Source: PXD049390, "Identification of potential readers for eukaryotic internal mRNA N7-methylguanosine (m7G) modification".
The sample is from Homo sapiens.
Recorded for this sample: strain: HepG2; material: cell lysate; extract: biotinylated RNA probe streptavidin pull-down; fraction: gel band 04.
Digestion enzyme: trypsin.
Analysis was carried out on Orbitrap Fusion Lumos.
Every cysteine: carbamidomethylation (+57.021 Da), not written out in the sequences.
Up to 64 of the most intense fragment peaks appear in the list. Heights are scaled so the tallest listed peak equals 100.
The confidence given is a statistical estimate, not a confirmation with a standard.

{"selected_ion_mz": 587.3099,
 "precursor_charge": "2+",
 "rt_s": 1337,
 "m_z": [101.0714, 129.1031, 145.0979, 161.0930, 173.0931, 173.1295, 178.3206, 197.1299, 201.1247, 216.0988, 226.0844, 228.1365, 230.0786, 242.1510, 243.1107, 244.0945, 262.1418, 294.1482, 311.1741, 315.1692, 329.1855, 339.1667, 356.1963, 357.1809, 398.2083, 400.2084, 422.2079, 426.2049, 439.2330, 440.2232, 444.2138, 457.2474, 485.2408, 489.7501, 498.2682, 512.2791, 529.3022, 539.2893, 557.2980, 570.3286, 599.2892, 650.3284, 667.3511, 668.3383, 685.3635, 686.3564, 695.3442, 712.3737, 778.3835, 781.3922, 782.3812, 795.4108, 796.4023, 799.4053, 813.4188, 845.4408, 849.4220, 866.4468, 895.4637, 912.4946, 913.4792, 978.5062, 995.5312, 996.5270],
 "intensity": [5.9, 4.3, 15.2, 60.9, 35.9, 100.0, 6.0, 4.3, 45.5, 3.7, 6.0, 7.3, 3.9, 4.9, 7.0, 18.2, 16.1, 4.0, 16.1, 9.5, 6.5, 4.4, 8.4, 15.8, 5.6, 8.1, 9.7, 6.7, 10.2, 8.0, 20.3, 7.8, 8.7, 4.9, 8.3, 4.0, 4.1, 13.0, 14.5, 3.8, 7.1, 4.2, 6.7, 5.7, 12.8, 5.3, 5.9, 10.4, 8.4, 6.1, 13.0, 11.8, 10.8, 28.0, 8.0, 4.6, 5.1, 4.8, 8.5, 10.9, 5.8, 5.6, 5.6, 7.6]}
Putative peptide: TVNELQNLTAA
Confidence in the match: 99%
Also possible: n/a
Molecular formula: C49H84N14O19
Matched intensity: 75%
Cleavages seen: 8 of 10
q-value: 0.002
Source protein: Insulin-like growth factor 2 mRNA-binding protein 1 (IGF2BP1, Q9NZI8)
Termini: one end was not made by the enzyme
Residues whose order the peaks leave open: T1-V2
Fragment annotation: Imm-Q = 101.0714, internal TA-28 = 145.0979, y2 = 161.0930, internal TA = 173.0931, a2 = 173.1295, b2 = 201.1247, internal NE-28 = 216.0988, internal NE-18 = 226.0844, internal NL = 228.1365, internal LQ = 242.1510, internal QN = 243.1107, internal NE = 244.0945, y3 = 262.1418, internal NLT-18 = 311.1741, b3 = 315.1692, internal NLT = 329.1855, internal NEL-18 = 339.1667, internal LQN = 356.1963, internal NEL = 357.1809, b4-18 = 426.2049, b4 = 444.2138, internal QNLT = 457.2474, internal NELQ = 485.2408, a5 = 529.3022, b5-18 = 539.2893, b5 = 557.2980, b6-18 = 667.3511, b6-17 = 668.3383, b6 = 685.3635, b7-18 = 781.3922, b7-17 = 782.3812, b7 = 799.4053, b8-17 = 895.4637, b8 = 912.4946, b9-18 = 995.5312